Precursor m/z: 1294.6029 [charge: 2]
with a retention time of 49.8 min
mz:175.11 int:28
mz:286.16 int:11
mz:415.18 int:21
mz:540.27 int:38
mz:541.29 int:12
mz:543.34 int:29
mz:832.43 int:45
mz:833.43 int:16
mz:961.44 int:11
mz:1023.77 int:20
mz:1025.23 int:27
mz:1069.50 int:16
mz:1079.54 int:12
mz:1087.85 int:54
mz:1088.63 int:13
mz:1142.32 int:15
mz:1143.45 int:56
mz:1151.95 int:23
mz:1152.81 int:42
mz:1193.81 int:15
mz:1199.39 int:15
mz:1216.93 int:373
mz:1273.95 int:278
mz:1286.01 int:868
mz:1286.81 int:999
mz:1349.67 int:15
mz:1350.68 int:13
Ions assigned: y1+ +R 175.11; y4+ +YAM 540.27; y6+ +YE 832.43; y7+ +E 961.44; y18++ 1087.85; y19++ +E 1151.95; b2+ +ER 286.16; b3+ +E 415.18; b4+ +Q 543.34; b17++ 1025.23; precursor-H2O++ 1286.01; y4+ M+1 541.29; y6+ M+1 833.43
Candidates:
* EREQPPRFAQPGSFEYEYAMR | 0.90
PTMs: none
Elemental formula: C115H166N32O35S
Precursor error: -0.1 ppm
Bonds covered: 7 of 20
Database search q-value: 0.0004
Source protein: Non-POU domain-containing octamer-binding protein (NONO, Q15233)
Taxon: Homo sapiens
Measured neutral mass: 2587.191 Da
Order not shown by the fragments: E1-R2, P5-F14, Y16-E17, Y18-M20

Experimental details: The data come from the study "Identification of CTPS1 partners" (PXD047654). Species: Homo sapiens. The sample: strain: HEK293T; material: cells; extract: GFP-Trap immunoprecipitate, on-bead tryptic digest. Proteins were digested with trypsin. Fragmentation was carried out by HCD, with Orbitrap Fusion as the instrument. Fragment m/z values are accurate only to about 0.5.